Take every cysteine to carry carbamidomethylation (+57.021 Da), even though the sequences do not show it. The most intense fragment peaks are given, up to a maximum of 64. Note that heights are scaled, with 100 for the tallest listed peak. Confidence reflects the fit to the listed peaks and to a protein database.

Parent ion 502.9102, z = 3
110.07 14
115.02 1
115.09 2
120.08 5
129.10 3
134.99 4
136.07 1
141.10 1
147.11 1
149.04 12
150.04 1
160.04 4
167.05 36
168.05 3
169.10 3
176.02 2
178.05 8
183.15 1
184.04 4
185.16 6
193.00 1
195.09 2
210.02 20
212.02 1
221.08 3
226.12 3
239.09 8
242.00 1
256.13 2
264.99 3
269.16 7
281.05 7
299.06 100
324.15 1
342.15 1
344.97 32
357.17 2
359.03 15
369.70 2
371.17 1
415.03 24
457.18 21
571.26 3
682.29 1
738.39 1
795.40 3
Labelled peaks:
| m/z | ion |
|---|---|
| 269.16 | y2 +HI |
| 738.39 | y6 |
| 369.70 | y6²⁺ |
| 195.09 | b2 +HG |
| 342.15 | b3 +F |
| 457.18 | b4 +D |
| 682.29 | b6 +PQ |
| 324.15 | b3-H2O |
| 110.07 | imm. H |
| 120.08 | imm. F |
Best hit: HGFDPQSPLCVHI
Estimated probability: 85%
Modifications: only the fixed ones
Molecular formula: C67H99N19O19S
Cleavages seen: 6 of 12
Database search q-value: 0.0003
Source protein: Protein CREG1 (CREG1, O75629)
Position in protein: 138-150
Observed mass: 1505.709 Da
Residues the ladder does not order: H1-G2, P5-Q6, P8-V11, H12-I13

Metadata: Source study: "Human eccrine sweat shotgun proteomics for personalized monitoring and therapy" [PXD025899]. The sample was prepared from Homo sapiens. Sample details: material: eccrine sweat; clinical group: healthy. enzyme=trypsin. Measured on Q Exactive Plus. Charge deconvolution was applied to those fragments whose charge was readable.